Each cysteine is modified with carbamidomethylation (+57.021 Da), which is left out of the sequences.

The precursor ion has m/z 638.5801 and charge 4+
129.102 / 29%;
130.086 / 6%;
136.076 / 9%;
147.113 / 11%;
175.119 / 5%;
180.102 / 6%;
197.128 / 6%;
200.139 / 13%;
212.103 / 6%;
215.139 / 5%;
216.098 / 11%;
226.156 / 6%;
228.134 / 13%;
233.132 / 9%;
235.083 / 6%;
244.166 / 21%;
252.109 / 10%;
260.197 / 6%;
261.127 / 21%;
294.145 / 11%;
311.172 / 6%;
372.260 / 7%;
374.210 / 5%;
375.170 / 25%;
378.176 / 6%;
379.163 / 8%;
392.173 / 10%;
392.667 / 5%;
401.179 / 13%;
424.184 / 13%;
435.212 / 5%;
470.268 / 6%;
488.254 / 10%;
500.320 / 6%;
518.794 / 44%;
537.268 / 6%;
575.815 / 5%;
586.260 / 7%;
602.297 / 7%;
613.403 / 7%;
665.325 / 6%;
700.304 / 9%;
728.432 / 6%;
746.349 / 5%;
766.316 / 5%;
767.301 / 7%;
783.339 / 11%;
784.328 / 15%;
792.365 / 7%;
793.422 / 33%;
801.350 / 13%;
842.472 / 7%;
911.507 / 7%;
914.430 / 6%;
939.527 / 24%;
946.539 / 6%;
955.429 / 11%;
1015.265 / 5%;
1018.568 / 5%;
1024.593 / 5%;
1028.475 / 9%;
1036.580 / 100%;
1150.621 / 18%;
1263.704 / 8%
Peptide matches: {"DKNNNNTINIM[Oxidation]LNPPNDIQKPK": "near certain"}
Bonds covered: 16 of 21; Residues the ladder does not order: D1-N5, I10-M11
Ions assigned: y1-18 at 129.102 | y1-17 at 130.086 | y1 at 147.113 | int. TI-18 at 197.128 | int. IN-28 at 200.139 | int. NP at 212.103 | int. TI at 215.139 | int. NT at 216.098 | y2-18 at 226.156 | int. IN at 228.134 | int. IM[Oxidation]-28 at 233.132 | y2 at 244.166 | int. IM[Oxidation] at 261.127 | y3 at 372.260 | int. IM[Oxidation]L at 374.210 | int. NIM[Oxidation] at 375.170 | b7-18(2+) at 392.173 | b7-17(2+) at 392.667 | b7(2+) at 401.179 | int. PPND at 424.184 | y8(2+) at 470.268 | int. INIM[Oxidation] at 488.254 | y4 at 500.320 | y9(2+) at 518.794 | int. PPNDI at 537.268 | y10(2+) at 575.815 | b5 at 586.260 | y5 at 613.403 | int. PPNDIQ at 665.325 | b6 at 700.304 | y6 at 728.432 | b7-18 at 783.339 | b7-17 at 784.328 | b7 at 801.350 | y7 at 842.472 | b8 at 914.430 | y8 at 939.527 | y9-18 at 1018.568 | b9 at 1028.475 | y9 at 1036.580 | y10 at 1150.621 | y11 at 1263.704

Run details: The sample is from Borreliella burgdorferi. Recorded for this sample: run type: fraction series; strain: B31-5A4; extract: total proteome, high pH reversed-phase fractionation; fraction: fraction 11.